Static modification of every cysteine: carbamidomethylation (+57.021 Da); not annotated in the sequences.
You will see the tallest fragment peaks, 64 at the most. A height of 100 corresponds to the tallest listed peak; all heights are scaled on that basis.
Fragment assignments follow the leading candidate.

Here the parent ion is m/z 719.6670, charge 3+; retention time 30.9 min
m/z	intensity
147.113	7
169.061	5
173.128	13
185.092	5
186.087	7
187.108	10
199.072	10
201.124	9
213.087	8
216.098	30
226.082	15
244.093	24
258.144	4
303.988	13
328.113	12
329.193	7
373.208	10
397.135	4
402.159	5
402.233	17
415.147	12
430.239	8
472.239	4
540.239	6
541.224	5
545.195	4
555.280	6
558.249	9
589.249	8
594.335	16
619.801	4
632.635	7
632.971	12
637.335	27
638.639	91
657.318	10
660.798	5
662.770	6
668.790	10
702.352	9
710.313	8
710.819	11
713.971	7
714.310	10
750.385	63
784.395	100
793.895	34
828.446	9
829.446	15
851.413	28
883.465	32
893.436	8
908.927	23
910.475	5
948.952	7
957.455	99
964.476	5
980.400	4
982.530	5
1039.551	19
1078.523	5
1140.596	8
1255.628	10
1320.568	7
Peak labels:
216.098 a2
226.082 b2-18
244.093 b2
328.113 internal-PDD
415.147 internal-PDDS
594.335 y5
637.335 y11(2+)
638.639 y17(3+)
750.385 y13(2+)
793.895 y14(2+)
851.413 y15(2+)
908.927 y16(2+)
957.455 y17(2+)
Peptide: NEPDDSPEPAERPEPPQPR
Confidence: high, 90%
Precursor mass error: +1.0 ppm | Matched intensity: 48% | Organism: Bos taurus | Order not shown by the fragments: N1-E2, P7-E8, P9-E14, P15-R19

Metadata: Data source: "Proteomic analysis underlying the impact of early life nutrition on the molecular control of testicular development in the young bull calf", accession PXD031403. Sample origin: Bos taurus. Recorded for this sample: material: testes parenchyma. Peptides were generated by digestion with trypsin. Instrument used: Q Exactive. Fragmentation used: HCD.